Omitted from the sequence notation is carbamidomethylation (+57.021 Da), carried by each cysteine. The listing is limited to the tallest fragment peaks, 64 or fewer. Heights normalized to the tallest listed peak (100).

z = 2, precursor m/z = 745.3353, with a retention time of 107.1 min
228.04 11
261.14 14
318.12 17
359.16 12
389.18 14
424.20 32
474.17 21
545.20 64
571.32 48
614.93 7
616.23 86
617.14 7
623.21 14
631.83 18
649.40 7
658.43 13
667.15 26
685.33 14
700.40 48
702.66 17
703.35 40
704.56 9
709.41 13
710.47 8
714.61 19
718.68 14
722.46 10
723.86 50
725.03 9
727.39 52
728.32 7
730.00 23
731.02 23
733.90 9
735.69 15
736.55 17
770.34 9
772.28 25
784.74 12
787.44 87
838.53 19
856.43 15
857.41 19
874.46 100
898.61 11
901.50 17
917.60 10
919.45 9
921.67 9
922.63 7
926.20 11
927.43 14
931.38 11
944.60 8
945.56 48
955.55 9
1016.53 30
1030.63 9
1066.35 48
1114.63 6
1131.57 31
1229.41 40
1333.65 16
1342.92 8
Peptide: (+43.01)-LAMDAASSEFYNK
P(correct): 90%
Molecular formula: C64H96N16O23S; Monoisotopic mass: 1488.6555 Da; Intensity explained: 65%; Bond coverage: 11 of 12; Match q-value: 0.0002; Protein: Enolase (eno, P37869); Protein positions: 239-251; Taxon: Bacillus subtilis; Observed mass: 1488.656 Da; Residues whose order the peaks leave open: N12-K13
Ion assignments: 261.14 y2 | 424.20 y3 | 571.32 y4 | 700.40 y5 | 787.44 y6 | 874.46 y7 | 945.56 y8 | 1016.53 y9 | 1131.57 y10 | 631.83 y11 2+ | 1333.65 y12 | 228.04 b2 | 359.16 b3 | 474.17 b4 | 545.20 b5 | 616.23 b6 | 703.35 b7 | 919.45 b9 | 1066.35 b10 | 1229.41 b11 | 770.34 y6-NH3 | 856.43 y7-H2O | 857.41 y7-NH3 | 927.43 y8-H2O | 1114.63 y10-NH3 | 685.33 b7-H2O | 772.28 b8-H2O | 901.50 b9-H2O | 736.55 precursor-H2O 2+ | 617.14 b6 M+1

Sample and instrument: The sample was sourced from Bacillus subtilis subsp. subtilis str. 168. Sample conditions: strain: 168 trp+; material: cells; extract: Lys-C digest; method: LTQ Orbitrap Elite, CID. Fragmented by CID. Expect fragment mass errors of up to 0.5 m/z.